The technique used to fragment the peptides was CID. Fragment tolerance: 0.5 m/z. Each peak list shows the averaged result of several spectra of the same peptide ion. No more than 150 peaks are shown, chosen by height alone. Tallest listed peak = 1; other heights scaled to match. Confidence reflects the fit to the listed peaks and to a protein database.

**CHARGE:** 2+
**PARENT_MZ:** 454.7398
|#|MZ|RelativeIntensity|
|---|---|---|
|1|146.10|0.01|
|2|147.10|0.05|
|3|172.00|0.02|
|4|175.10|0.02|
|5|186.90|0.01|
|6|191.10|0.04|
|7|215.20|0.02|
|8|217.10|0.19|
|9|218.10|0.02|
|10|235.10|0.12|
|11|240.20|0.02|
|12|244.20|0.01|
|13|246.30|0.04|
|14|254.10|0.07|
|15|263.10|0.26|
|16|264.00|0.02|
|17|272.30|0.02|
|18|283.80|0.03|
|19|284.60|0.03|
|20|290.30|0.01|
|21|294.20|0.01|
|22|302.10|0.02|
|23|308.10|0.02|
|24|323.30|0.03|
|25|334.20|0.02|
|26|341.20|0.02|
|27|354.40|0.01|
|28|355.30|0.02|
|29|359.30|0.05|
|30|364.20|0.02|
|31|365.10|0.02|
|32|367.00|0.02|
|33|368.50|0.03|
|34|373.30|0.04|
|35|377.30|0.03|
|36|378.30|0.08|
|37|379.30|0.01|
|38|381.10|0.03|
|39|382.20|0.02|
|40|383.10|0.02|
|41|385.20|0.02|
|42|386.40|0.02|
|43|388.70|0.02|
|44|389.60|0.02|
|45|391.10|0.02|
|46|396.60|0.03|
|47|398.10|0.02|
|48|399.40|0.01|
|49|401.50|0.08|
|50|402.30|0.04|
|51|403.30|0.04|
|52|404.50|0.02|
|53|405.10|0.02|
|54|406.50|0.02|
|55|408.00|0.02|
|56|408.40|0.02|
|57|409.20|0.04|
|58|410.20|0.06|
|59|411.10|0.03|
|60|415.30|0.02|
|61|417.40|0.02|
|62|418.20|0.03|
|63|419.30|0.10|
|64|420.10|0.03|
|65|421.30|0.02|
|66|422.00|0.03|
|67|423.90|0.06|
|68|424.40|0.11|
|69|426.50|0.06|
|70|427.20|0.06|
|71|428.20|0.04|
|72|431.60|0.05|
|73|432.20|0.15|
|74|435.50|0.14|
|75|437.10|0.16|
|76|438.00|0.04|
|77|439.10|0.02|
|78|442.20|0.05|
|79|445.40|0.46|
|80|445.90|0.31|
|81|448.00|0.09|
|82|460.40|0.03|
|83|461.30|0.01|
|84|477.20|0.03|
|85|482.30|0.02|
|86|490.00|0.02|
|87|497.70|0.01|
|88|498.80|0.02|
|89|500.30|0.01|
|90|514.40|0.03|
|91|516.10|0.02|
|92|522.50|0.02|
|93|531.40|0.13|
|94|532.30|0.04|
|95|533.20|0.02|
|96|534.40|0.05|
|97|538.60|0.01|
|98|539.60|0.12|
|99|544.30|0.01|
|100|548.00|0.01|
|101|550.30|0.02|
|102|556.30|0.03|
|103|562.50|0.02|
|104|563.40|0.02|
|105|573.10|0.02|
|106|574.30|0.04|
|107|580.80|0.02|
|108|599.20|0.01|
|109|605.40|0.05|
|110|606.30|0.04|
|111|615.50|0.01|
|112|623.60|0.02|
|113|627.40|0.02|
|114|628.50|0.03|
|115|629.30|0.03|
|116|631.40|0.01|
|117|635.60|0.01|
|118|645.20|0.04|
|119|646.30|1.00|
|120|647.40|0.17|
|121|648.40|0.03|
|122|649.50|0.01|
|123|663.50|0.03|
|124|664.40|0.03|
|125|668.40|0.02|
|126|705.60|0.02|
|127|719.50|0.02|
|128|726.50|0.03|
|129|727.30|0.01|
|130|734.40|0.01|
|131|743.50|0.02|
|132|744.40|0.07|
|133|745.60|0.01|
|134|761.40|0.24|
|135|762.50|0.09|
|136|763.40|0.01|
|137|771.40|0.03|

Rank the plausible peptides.
FDDATLVK 0.99

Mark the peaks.
147.10: y(1), 235.10: a(2), 246.30: y(2), 263.10: b(2), 359.30: y(3), 445.40: parent-H2O++, 460.40: y(4), 461.30: y(4) iso1, 531.40: y(5), 550.30: b(5), 646.30: y(6), 647.40: y(6) iso1, 761.40: y(7)

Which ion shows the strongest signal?
Identity of m/z 646.30: y(6) - the last 6 residues (DATLVK), charge 1+.